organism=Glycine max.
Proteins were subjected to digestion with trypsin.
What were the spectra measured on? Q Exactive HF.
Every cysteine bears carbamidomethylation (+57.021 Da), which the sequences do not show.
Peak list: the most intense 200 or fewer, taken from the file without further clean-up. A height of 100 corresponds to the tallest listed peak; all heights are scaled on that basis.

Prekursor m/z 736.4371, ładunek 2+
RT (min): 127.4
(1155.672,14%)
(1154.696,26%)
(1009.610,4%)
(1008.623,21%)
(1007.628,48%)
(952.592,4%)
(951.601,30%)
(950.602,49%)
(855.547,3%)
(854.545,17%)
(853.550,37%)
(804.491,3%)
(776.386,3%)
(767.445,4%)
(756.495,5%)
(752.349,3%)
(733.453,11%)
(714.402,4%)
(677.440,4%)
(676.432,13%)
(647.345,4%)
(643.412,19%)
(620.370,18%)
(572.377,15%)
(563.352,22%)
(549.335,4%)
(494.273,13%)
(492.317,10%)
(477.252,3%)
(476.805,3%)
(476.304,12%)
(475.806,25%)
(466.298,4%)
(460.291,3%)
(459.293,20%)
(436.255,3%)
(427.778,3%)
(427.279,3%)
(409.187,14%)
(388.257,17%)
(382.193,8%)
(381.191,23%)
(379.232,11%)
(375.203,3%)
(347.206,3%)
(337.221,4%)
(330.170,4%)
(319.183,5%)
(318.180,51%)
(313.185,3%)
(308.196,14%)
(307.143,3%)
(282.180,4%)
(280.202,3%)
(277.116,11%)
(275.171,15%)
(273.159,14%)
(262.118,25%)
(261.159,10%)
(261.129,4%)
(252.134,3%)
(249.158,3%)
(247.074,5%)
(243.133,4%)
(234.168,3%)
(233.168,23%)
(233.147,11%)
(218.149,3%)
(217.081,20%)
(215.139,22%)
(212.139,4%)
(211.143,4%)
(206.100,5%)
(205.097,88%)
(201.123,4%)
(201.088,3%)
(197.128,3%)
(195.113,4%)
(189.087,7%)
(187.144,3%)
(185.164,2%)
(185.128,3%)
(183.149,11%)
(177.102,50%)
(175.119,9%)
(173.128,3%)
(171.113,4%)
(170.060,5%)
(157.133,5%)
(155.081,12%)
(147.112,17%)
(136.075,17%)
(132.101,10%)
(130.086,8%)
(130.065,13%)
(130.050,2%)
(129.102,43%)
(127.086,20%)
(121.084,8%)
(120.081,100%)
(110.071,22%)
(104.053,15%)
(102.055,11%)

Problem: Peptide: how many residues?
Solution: A total of 15 residues.

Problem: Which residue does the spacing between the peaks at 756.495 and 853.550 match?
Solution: A difference of 97.055 is observed; it matches proline (P), residue mass 97.053.

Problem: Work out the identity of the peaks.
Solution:
y1 +K: 147.11
y2 +A: 218.15
y3 +G: 275.17
y4 +I: 388.26
y5 +A: 459.29
y6 +L: 572.38
y7 +A: 643.41
y8 +I: 756.50
y9 +P: 853.55
y9 2+: 427.28
y10 +P: 950.60
y10 2+: 475.81
y11 +G: 1007.63
y12 +F: 1154.70
b2 +GF: 205.10
b3 +I: 318.18
y1-H2O: 129.10
y1-NH3: 130.09
y2-NH3: 201.12
a2: 177.10
int. GP-CO: 127.09
int. GP: 155.08
int. IA-CO: 157.13
int. IG: 171.11
int. PI-CO: 183.15
int. IA: 185.13
int. PP: 195.11
int. PI: 211.14
int. GPP: 252.13
int. FI: 261.16
int. PIA: 282.18
int. PPI: 308.20
int. AIGA: 313.19
int. PPIA: 379.23
int. PIALA: 466.30
int. PPIAL: 492.32
int. PPIALA: 563.35
immonium F: 120.08
immonium F isotope: 121.08
b2 isotope: 206.10
b3 isotope: 319.18
y10 2+ isotope: 476.30
y10 2+ 2nd isotope: 476.81
y10 isotope: 951.60
y11 isotope: 1008.62

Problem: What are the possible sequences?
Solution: GFIFGPPIALAIGAK (confident, 99%)

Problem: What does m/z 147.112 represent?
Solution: The annotation at m/z 147.112 is y1, which stands for the last residue (K), charge 1+.

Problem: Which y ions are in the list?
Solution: y1, y2, y3, y4, y5, y6, y7, y8, y9, y10, y11 and y12.

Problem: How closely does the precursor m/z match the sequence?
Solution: With a calculated m/z of 736.4372, the error comes to -0.2 ppm.

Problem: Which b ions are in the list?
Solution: b2 and b3.